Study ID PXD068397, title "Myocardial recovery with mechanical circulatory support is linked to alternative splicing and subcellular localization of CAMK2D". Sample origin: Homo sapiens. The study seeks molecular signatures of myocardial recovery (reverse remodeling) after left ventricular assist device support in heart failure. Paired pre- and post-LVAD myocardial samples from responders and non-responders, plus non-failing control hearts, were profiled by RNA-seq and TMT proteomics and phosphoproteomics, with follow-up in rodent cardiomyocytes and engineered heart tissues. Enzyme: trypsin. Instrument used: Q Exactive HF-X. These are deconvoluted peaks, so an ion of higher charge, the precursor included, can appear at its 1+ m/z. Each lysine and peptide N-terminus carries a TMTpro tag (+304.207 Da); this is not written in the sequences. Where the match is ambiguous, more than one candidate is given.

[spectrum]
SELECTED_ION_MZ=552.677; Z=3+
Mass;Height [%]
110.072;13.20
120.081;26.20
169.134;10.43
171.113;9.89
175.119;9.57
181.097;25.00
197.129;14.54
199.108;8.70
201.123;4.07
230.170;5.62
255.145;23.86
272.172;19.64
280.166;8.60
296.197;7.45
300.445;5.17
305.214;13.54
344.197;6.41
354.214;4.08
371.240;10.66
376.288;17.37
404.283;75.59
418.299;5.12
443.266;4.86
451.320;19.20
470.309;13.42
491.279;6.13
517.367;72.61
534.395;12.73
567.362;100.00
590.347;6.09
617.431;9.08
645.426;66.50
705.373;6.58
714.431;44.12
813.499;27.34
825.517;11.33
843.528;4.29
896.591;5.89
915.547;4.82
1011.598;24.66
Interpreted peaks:
175.12,y1 +R
272.17,y2 +P
371.24,y3 +V
470.31,y4 +V
567.36,y5 +P
714.43,y6 +F
813.50,y7 +V
1011.60,y9 +PT
404.28,b1 +V
517.37,b2 +L
645.43,b3 +Q
843.53,b5 +PT
255.15,y2-NH3
354.21,y3-NH3
825.52,b5-H2O
376.29,a1
617.43,a3
169.13,int. PV-CO
171.11,int. PT-CO
181.10,int. PT-H2O
197.13,int. PV
199.11,int. PT
201.12,int. TV
296.20,int. PVV
344.20,int. VFP
443.27,int. VFPV
120.08,immonium F
305.21,whole tag
ID: VLQPTVFPVVPR
Posterior probability: 99%
Alternatives: none in contention
Elemental formula: C73[13C]7H131N17[15N]2O18; Calculated mass: 1655.0095 Da; Cleavages seen: 10 of 11; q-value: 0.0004; Precursor neutral mass: 1655.009 Da